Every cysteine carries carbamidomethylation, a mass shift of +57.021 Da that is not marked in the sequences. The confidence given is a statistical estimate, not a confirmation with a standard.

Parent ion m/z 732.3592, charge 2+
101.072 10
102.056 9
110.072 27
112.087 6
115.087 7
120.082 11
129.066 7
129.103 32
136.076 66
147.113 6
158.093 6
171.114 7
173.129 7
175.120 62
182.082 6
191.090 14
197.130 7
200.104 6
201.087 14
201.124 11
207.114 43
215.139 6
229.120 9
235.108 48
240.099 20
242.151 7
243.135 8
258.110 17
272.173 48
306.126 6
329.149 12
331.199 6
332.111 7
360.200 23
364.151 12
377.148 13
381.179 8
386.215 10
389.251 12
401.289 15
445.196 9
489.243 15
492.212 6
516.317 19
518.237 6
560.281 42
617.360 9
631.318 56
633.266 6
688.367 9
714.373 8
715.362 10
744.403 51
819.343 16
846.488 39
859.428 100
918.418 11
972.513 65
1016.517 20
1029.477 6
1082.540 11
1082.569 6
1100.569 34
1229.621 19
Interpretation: YAEQLDLAAEGQR - 0.99
PTMs: none; Chemical formula: C62H98N18O23; Error: -0.9 ppm; Explained intensity: 63%; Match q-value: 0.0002; Source protein: Pectin degradation repressor protein KdgR (kdgR2, A0ABY3ZBB6); Position in protein: 77-89; Organism: Streptomyces rimosus; Order not fixed by the main ion series: Y1-A2, G11-Q12
Ion assignments: 175.120 (y1), 360.200 (y3), 489.243 (y4), 560.281 (y5), 631.318 (y6), 744.403 (y7), 859.428 (y8), 972.513 (y9), 1100.569 (y10), 1229.621 (y11), 235.108 (b2), 364.151 (b3), 492.212 (b4), 158.093 (y1-NH3), 1082.569 (y10-H2O), 207.114 (a2), 201.087 (int. AE), 201.124 (int. LD-CO), 229.120 (int. LD), 240.099 (int. EQ-H2O), 242.151 (int. QL), 258.110 (int. EQ), 329.149 (int. AEQ), 101.072 (Q immonium), 102.056 (E immonium), 112.087 (R-NH3 immonium), 136.076 (Y immonium)

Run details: Sample source (organism): Streptomyces rimosus subsp. rimosus. Sample conditions: material: cells. Proteolysis was carried out with trypsin. For these measurements the instrument was Q Exactive HF. These are deconvoluted peaks, so an ion of higher charge, the precursor included, can appear at its 1+ m/z.